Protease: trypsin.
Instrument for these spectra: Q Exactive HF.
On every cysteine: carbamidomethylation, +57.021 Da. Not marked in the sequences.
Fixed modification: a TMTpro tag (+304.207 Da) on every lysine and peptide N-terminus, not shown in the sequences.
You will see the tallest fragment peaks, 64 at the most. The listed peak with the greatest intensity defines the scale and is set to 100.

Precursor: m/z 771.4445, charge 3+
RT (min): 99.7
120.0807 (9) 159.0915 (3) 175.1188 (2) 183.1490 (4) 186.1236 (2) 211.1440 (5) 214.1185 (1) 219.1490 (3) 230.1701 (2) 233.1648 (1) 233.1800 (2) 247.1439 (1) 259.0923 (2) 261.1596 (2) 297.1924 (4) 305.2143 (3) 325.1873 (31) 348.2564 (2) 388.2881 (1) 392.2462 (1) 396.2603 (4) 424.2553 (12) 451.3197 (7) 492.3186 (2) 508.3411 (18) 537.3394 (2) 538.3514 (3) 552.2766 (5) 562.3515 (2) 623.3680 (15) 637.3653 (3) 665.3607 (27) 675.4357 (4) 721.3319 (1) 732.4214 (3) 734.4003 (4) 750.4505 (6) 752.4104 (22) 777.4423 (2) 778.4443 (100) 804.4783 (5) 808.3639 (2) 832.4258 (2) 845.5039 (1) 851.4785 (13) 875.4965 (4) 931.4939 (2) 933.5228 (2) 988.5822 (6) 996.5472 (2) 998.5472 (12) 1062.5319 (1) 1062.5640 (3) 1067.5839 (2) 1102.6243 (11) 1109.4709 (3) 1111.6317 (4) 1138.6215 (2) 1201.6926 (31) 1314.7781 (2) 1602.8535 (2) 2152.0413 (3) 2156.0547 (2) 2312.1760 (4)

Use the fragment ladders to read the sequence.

The precursor is at m/z 771.4445, its charge is 3+, and its neutral mass is 2311.312 Da.

Starting from water plus a proton (19.018), the y series reads from the C-terminus:
y1 451.3197: +432.3019 = K(+304.21)
y2 508.3411: +57.0214 = G
y3 623.3680: +115.0269 = D
y4 752.4104: +129.0424 = E
y5 851.4785: +99.0681 = V
y6 998.5472: +147.0687 = F
y7 1111.6317: +113.0845 = L/I
Delta mass, final y ion to intact peptide (MH+): 1200.69 = unidentified residues

b series, read from the N-terminus, starting from a proton (1.007):
b1 392.2462: +391.2389 = S with the terminal +304.21
b2 552.2766: +160.0304 = C(+57.02)
b3 665.3607: +113.0841 = L/I
b4 778.4443: +113.0836 = L/I
b5 875.4965: +97.0522 = P
b6 988.5822: +113.0857 = L/I
b7 1102.6243: +114.0421 = N
b8 1201.6926: +99.0683 = V
b9 1314.7781: +113.0855 = L/I

The match is SCLIPLNVLFVEDGK (calculated mass 2311.311 Da). The ladders do not distinguish L from I.

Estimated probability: 99%
Ion assignments: {"120.08": "Imm-F", "183.15": "int(IP-CO)", "186.12": "int(NV-CO)", "211.14": "int(IP)", "214.12": "int(NV)", "219.15": "int(FV-CO)", "233.16": "int(LF-CO)", "247.14": "int(FV)", "261.16": "int(LF)", "305.21": "intact tag", "325.19": "int(PLN)", "392.25": "b_1", "424.26": "int(PLNV)", "451.32": "y_1", "508.34": "y_2", "537.34": "int(PLNVL)", "552.28": "b_2", "623.37": "y_3", "637.37": "a_3", "665.36": "b_3", "734.40": "y_4-H2O", "750.45": "a_4", "752.41": "y_4", "778.44": "b_4", "851.48": "y_5", "875.50": "b_5", "988.58": "b_6", "998.55": "y_6", "1102.62": "b_7", "1111.63": "y_7", "1201.69": "b_8", "1314.78": "b_9"}